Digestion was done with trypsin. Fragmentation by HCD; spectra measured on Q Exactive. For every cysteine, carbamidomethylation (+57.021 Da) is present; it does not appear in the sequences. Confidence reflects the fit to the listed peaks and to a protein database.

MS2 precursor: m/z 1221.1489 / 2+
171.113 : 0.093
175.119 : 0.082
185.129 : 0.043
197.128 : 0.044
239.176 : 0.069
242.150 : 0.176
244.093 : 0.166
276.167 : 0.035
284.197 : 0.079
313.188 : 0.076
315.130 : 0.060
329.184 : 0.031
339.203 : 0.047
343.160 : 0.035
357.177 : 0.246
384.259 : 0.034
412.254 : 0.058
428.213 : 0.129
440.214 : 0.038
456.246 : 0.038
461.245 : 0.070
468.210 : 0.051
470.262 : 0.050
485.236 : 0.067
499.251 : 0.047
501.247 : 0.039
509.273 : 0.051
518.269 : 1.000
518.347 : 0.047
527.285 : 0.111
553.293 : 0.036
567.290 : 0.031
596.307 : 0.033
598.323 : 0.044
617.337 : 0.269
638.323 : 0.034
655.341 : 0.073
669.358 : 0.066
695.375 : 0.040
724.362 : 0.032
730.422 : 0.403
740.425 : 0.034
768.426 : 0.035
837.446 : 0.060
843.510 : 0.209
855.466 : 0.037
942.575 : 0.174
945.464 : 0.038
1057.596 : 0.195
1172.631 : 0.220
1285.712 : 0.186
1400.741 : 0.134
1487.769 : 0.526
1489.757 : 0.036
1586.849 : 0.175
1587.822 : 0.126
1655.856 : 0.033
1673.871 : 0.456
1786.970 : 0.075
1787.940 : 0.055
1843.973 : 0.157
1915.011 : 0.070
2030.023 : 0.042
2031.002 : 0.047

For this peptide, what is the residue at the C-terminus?
R, that is, arginine.

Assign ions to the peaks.
y1 +R (175.119) | y2 +T (276.167) | y4 +GQ (461.245) | y5 +G (518.269) | y6 +V (617.337) | y7 +L (730.422) | y8 +I (843.510) | y9 +V (942.575) | y10 +D (1057.596) | y11 +N(+0.98) (1172.631) | y12 +I (1285.712) | y13 +D (1400.741) | y14 +S (1487.769) | y15 +V (1586.849) | y16 +S (1673.871) | y16 2+ (837.446) | y17 +L (1786.970) | y18 +G (1843.973) | y19 +A (1915.011) | y20 +D (2030.023) | b2 +VA (171.113) | b3 +L (284.197) | b4 +Q (412.254) | b5 +D (527.285) | b6 +A (598.323) | b7 +G (655.341) | b8 +L (768.426) | b9 +S (855.466) | y5-NH3 (501.247) | y16-H2O (1655.856) | b5-H2O (509.273) | b7-NH3 (638.323) | a4 (384.259) | a8 (740.425) | int AL (185.129) | int LQ (242.150) | int QD (244.093) | int ALQ (313.188) | int QDA (315.130) | int AGLS (329.184) | int LQD (357.177) | int ALQD (428.213)

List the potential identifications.
- VALQDAGLSVSDIN(+0.98)DVILVGGQTR 99%

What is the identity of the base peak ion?
At m/z 518.269 the ion is y5, which denotes the last 5 residues (GGQTR), charge 1+.

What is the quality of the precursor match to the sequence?
Expected m/z 1221.1477; deviation +0.9 ppm.

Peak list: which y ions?
y1, y2, y4, y5, y6, y7, y8, y9, y10, y11, y12, y13, y14, y15, y16, y17, y18, y19 and y20.

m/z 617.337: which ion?
The signal at m/z 617.337 corresponds to y6, namely the last 6 residues (VGGQTR), charge 1+.